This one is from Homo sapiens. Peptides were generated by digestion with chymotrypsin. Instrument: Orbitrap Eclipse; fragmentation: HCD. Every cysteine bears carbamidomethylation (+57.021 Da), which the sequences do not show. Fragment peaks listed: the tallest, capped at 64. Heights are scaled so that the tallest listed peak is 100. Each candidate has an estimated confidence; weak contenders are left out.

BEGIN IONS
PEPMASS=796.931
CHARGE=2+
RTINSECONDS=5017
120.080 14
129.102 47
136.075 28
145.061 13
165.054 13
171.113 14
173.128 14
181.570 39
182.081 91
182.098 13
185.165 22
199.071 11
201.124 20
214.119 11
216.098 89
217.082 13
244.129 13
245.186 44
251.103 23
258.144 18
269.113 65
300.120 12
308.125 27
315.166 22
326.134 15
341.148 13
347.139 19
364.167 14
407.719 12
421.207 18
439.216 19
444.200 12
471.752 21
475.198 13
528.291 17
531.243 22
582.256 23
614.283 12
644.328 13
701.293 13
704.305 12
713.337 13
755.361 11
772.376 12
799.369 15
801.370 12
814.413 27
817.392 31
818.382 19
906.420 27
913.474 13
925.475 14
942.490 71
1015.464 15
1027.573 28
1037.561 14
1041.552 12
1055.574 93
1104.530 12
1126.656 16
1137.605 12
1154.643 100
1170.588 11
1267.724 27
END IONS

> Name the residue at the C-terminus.
The residue is tyrosine (Y).

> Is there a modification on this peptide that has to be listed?
No.

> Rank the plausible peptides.
KISIENEQLVIGSY
Assignment confidence: 0.99
Other candidates: none found

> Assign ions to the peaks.
y(1) = 182.081, y(2) = 269.113, y(3) = 326.134, y(4) = 439.216, b(7)++ = 407.719, b(8) = 942.490, b(8)++ = 471.752, b(9) = 1055.574, b(9)++ = 528.291, b(10) = 1154.643, b(11) = 1267.724, y(2)-H2O = 251.103, y(3)-H2O = 308.125, y(4)-H2O = 421.207, b(9)-H2O = 1037.561, b(10)-NH3 = 1137.605, a(9) = 1027.573, internal GS = 145.061, internal IG = 171.113, internal IS-CO = 173.128, internal IS = 201.124, internal IGS = 258.144, imm(Y) = 136.075
Further peaks fit a co-eluting peptide: SQMQTQISETNVIL/2 at m/z 796.40, with b(2) = 216.098, y(2) = 245.186, b(3) = 347.139, b(4) = 475.198, b(6) = 704.305, b(7) = 817.392